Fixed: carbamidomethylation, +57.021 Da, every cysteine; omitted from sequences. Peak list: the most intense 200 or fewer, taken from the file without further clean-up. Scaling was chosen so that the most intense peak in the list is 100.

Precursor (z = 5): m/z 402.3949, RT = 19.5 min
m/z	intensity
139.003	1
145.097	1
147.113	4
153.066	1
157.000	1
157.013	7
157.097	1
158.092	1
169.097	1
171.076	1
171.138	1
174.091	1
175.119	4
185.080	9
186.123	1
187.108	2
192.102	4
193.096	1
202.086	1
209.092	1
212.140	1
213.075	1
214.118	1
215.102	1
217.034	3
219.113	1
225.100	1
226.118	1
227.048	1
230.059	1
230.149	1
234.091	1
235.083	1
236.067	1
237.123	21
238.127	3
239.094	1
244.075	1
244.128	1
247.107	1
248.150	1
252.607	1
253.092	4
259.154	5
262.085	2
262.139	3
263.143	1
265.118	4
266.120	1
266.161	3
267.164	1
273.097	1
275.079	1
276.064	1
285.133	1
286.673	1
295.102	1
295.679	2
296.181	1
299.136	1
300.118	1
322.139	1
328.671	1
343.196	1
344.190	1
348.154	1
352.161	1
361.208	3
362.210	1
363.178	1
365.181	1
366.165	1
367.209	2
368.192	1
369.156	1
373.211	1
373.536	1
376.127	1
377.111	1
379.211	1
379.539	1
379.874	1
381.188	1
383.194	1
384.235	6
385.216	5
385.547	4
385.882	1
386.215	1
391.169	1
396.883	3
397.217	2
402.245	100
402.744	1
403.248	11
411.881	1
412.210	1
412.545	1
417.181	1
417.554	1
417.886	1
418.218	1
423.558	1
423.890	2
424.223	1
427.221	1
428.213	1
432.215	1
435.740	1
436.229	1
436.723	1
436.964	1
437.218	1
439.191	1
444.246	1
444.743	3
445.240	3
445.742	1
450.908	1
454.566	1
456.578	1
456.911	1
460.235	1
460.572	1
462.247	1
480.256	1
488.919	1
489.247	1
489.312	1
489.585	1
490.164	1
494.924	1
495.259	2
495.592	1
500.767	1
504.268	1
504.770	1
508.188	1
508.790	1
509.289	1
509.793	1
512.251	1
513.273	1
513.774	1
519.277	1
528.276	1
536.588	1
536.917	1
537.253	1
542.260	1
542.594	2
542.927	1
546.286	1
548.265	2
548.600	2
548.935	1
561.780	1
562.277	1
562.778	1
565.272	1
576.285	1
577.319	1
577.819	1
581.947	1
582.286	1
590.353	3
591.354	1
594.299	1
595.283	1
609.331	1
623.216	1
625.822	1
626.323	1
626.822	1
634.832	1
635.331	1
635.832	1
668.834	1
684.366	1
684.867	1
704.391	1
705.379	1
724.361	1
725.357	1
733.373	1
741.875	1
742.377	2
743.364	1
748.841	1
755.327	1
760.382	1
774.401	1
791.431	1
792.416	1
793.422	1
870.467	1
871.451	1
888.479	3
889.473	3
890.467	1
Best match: TYTCN[Deamidated]VDHKPSNTKVDK
Estimated confidence: 0.95
Monoisotopic mass: 2006.9368 Da
Explained intensity: 30%
Bonds covered: 14 of 16
Fragment annotation: 147.113 -> y_1 | 262.139 -> y_2 | 361.208 -> y_3 | 590.353 -> y_5 | 295.679 -> y_5²⁺ | 704.391 -> y_6 | 791.431 -> y_7 | 888.479 -> y_8 | 444.743 -> y_8²⁺ | 508.790 -> y_9²⁺ | 577.319 -> y_10²⁺ | 385.216 -> y_10³⁺ | 634.832 -> y_11²⁺ | 423.558 -> y_11³⁺ | 684.366 -> y_12²⁺ | 456.578 -> y_12³⁺ | 741.875 -> y_13²⁺ | 494.924 -> y_13³⁺ | 548.265 -> y_14³⁺ | 581.947 -> y_15³⁺ | 265.118 -> b_2 | 366.165 -> b_3 | 244.128 -> y_2-H2O | 343.196 -> y_3-H2O | 286.673 -> y_5-H2O²⁺ | 344.190 -> y_6-NH3²⁺ | 774.401 -> y_7-NH3 | 870.467 -> y_8-H2O | 871.451 -> y_8-NH3 | 435.740 -> y_8-H2O²⁺ | 436.229 -> y_8-NH3²⁺ | 625.822 -> y_11-H2O²⁺ | 626.323 -> y_11-NH3²⁺ | 733.373 -> y_13-NH3²⁺ | 247.107 -> b_2-H2O | 348.154 -> b_3-H2O | 508.188 -> b_4-H2O | 623.216 -> b_5-H2O | 237.123 -> a_2 | 299.136 -> int. PSN | 352.161 -> int. VDH | 377.111 -> int. TCN[Deamidated] | 381.188 -> int. DHK | 444.246 -> int. TKVD | 480.256 -> int. VDHK | 490.164 -> int. CN[Deamidated]VD | 528.276 -> int. PSNTK | 238.127 -> a_2+i | 263.143 -> y_2+i | 266.120 -> b_2+i | 296.181 -> y_5²⁺+i | 362.210 -> y_3+i | 385.547 -> y_10³⁺+i | 385.882 -> y_10³⁺+2i | 386.215 -> y_10³⁺+3i | 423.890 -> y_11³⁺+i | 424.223 -> y_11³⁺+2i | 456.911 -> y_12³⁺+i | 495.259 -> y_13³⁺+i | 495.592 -> y_13³⁺+2i | 509.289 -> y_9²⁺+i | 509.793 -> y_9²⁺+2i | 548.600 -> y_14³⁺+i | 548.935 -> y_14³⁺+2i | 582.286 -> y_15³⁺+i | 591.354 -> y_5+i | 626.822 -> y_11-NH3²⁺+i | 635.331 -> y_11²⁺+i | 635.832 -> y_11²⁺+2i | 684.867 -> y_12²⁺+i

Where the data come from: The sample originates from Homo sapiens. Sample conditions: material: serum antibodies; clinical group: pemphigus; extract: desmoglein affinity-purified (bound) fraction; method: LC-MS/MS, Q Exactive Plus. The peptide ions were fragmented by HCD.